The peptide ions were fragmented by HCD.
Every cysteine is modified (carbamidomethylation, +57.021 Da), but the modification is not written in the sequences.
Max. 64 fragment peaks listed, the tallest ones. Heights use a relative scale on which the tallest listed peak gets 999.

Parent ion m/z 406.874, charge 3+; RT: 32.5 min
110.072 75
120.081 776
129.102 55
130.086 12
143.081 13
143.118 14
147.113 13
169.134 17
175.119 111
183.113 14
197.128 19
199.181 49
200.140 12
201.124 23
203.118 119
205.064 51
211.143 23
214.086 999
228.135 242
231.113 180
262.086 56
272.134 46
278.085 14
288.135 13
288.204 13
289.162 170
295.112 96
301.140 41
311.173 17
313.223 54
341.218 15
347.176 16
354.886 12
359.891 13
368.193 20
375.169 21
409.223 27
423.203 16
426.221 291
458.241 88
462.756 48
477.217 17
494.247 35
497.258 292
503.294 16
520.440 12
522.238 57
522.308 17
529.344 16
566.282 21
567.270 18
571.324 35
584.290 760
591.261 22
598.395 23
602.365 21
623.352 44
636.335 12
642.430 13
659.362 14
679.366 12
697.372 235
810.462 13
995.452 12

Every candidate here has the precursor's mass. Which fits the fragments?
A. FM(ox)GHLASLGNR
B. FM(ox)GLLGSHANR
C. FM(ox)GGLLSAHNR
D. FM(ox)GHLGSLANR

C. Matches (b and y ions) = 4 for A, 6 for B, 10 for C and 4 for D.

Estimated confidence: 99%
Fragment annotation: 110.072: imm. H, 120.081: imm. F, 175.119: y1, 183.113: int. LS-18, 201.124: int. LS, 205.064: int. M(ox)G, 228.135: int. GGL, 231.113: b2-64, 262.086: int. M(ox)GG, 272.134: y2-17, 288.135: b3-64, 289.162: y2, 295.112: b2, 341.218: int. GGLL, 375.169: int. M(ox)GGL, 426.221: y3, 458.241: b5-64, 462.756: y9^2+, 494.247: a5, 497.258: y4, 522.238: b5, 566.282: y5-18, 571.324: b6-64, 584.290: y5, 679.366: y6-18, 697.372: y6, 810.462: y7